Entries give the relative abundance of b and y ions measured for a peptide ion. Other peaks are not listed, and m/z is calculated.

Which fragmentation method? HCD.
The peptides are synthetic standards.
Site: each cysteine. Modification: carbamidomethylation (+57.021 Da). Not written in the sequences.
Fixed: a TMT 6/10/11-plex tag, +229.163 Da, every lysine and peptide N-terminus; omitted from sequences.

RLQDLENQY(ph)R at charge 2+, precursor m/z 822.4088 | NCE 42
[175.119,100] [y1]
[386.271,54] [b1]
[418.149,16] [y2]
[428.266,5] [b5++]
[492.787,15] [b6++]
[499.355,11] [b2]
[546.207,10] [y3]
[549.809,16] [b7++]
[613.838,11] [b8++]
[627.414,17] [b3]
[660.250,28] [y4]
[735.353,5] [b9++]
[742.441,79] [b4]
[789.293,4] [y5]
[855.525,6] [b5]
[902.377,37] [y6]
[984.568,11] [b6]
[1017.404,6] [y7]
[1098.610,10] [b7]
[1226.669,3] [b8]
[1258.546,6] [y9]

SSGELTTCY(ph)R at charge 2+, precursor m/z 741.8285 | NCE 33
[175.119,98] [y1]
[317.202,70] [b1]
[404.234,39] [b2]
[418.149,23] [y2]
[461.256,18] [b3]
[578.179,19] [y3]
[590.298,100] [b4]
[679.227,27] [y4]
[703.382,78] [b5]
[780.275,41] [y5]
[804.430,62] [b6]
[893.359,39] [y6]
[905.478,42] [b7]
[1065.508,20] [b8]
[1079.423,24] [y8]
[1166.455,30] [y9]
[1308.538,31] [b9]

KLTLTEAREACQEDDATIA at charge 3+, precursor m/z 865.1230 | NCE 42
[203.139,36] [y2]
[294.218,38] [b1++]
[350.760,29] [b2++]
[401.284,62] [b3++]
[457.826,26] [b4++]
[508.349,17] [b5++]
[572.871,51] [b6++]
[587.428,73] [b1]
[608.389,30] [b7++]
[686.440,12] [b8++]
[700.512,16] [b2]
[750.961,18] [b9++]
[786.480,14] [b10++]
[801.560,19] [b3]
[866.495,15] [b11++]
[914.644,14] [b4]
[930.524,18] [b12++]
[995.046,12] [b13++]
[1015.692,9] [b5]
[1052.559,42] [b14++]
[1110.073,100] [b15++]
[1144.734,20] [b6]
[1215.771,6] [b7]

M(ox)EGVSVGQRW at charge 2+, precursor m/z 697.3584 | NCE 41
[205.097,17] [y1]
[361.198,16] [y2]
[377.206,11] [b1]
[416.227,4] [y7++]
[489.257,9] [y3]
[506.248,4] [b2]
[509.259,1] [y9++]
[546.278,36] [y4]
[595.313,3] [b9++]
[645.347,36] [y5]
[662.338,16] [b4]
[732.379,37] [y6]
[749.370,21] [b5]
[831.447,45] [y7]
[848.439,3] [b6]
[888.469,100] [y8]
[905.460,5] [b7]
[1017.511,67] [y9]

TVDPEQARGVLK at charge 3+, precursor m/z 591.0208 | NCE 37
[331.218,4] [b1]
[376.276,6] [y1]
[430.286,3] [b2]
[489.360,6] [y2]
[500.827,9] [y7++]
[545.313,56] [b3]
[563.806,2] [b8++]
[588.428,1] [y3]
[613.875,100] [y9++]
[642.366,1] [b4]
[645.450,8] [y4]
[671.388,1] [y10++]
[720.922,2] [y11++]
[771.409,6] [b5]
[899.467,1] [b6]

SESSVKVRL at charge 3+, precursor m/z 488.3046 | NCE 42
[132.102,4] [y1]
[288.203,8] [y2]
[317.202,17] [b1]
[387.271,10] [y3]
[422.303,2] [y5++]
[446.245,33] [b2]
[465.819,3] [y6++]
[509.335,19] [y7++]
[533.277,27] [b3]
[538.821,100] [b6++]
[573.856,11] [y8++]
[588.355,30] [b7++]
[620.309,56] [b4]
[719.377,19] [b5]
[744.529,3] [y4]
[1076.635,5] [b6]

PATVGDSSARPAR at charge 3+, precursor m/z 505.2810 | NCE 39
[172.108,5] [y3++]
[175.119,76] [y1]
[246.156,3] [y2]
[250.159,2] [y4++]
[285.677,3] [y5++]
[327.223,1] [b1]
[329.193,4] [y6++]
[343.209,47] [y3]
[372.709,100] [y7++]
[398.260,33] [b2]
[430.223,2] [y8++]
[458.733,3] [y9++]
[499.308,57] [b3]
[508.268,5] [y10++]
[558.791,9] [y11++]
[586.317,4] [b10++]
[594.310,8] [y12++]
[598.376,10] [b4]
[634.843,3] [b11++]
[655.398,10] [b5]
[657.379,4] [y6]
[670.362,8] [b12++]
[744.411,12] [y7]
[770.425,34] [b6]
[857.457,7] [b7]
[859.438,8] [y8]
[916.460,11] [y9]
[944.489,3] [b8]
[1015.528,6] [y10]
[1116.576,3] [y11]
[1187.613,2] [y12]

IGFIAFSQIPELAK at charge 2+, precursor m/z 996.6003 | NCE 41
[343.254,53] [b1]
[376.276,74] [y1]
[400.276,68] [b2]
[447.313,46] [y2]
[547.344,100] [b3]
[560.397,31] [y3]
[631.371,3] [y9++]
[660.428,54] [b4]
[689.440,5] [y4]
[731.465,49] [b5]
[786.492,86] [y5]
[878.534,18] [b6]
[899.576,8] [y6]
[965.566,16] [b7]
[1027.635,2] [y7]
[1093.624,21] [b8]
[1114.667,4] [y8]
[1206.708,7] [b9]
[1261.735,1] [y9]
[1332.772,2] [y10]